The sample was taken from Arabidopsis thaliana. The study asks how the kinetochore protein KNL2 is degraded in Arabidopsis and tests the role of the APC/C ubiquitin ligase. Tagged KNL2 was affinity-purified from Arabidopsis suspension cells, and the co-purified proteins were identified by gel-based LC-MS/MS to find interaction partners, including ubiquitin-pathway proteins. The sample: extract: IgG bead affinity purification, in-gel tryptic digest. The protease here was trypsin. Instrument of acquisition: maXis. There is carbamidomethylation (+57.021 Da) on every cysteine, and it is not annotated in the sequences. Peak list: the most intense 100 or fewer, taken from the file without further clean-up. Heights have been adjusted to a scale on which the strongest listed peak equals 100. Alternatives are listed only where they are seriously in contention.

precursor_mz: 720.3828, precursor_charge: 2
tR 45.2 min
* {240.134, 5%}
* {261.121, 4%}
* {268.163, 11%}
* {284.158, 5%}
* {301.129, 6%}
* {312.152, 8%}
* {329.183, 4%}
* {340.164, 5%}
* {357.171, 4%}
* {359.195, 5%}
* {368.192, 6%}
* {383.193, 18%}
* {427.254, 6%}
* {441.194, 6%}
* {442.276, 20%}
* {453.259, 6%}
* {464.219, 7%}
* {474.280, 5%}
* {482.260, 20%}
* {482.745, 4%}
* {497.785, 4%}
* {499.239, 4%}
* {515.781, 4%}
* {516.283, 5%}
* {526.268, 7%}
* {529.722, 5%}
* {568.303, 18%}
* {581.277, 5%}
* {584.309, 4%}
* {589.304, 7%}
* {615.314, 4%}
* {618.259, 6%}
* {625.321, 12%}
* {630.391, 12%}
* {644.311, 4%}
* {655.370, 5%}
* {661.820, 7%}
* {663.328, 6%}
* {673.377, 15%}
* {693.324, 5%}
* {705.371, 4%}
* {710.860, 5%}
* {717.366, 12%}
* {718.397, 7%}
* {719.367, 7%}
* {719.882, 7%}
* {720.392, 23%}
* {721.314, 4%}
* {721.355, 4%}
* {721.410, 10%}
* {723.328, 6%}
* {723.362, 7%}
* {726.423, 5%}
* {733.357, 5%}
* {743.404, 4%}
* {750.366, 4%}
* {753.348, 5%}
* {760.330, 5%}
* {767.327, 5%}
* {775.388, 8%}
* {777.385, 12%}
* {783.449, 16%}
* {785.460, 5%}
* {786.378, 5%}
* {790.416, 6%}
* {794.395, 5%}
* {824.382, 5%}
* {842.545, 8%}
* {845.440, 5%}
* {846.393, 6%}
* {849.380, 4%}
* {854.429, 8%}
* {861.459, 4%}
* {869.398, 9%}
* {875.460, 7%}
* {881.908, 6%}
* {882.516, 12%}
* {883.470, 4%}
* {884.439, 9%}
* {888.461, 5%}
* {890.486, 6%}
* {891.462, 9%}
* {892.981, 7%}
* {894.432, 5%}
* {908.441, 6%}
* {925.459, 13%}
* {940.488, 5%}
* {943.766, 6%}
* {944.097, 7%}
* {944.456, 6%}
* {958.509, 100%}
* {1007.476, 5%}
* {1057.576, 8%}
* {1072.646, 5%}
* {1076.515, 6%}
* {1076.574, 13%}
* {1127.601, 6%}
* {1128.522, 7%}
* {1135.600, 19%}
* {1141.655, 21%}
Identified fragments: 790.416 y(6), 861.459 y(7), 958.509 y(8), 1057.576 y(9), 312.152 b(3), 383.193 b(4), 482.260 b(5), 940.488 y(8)-H2O, 284.158 a(3), 268.163 internal PAV
Candidate sequences:
1) VDPAVPASLTWQR	fairly high, 90%
Monoisotopic mass: 1438.7569 Da; Explained intensity: 22%; Bonds covered: 5 of 12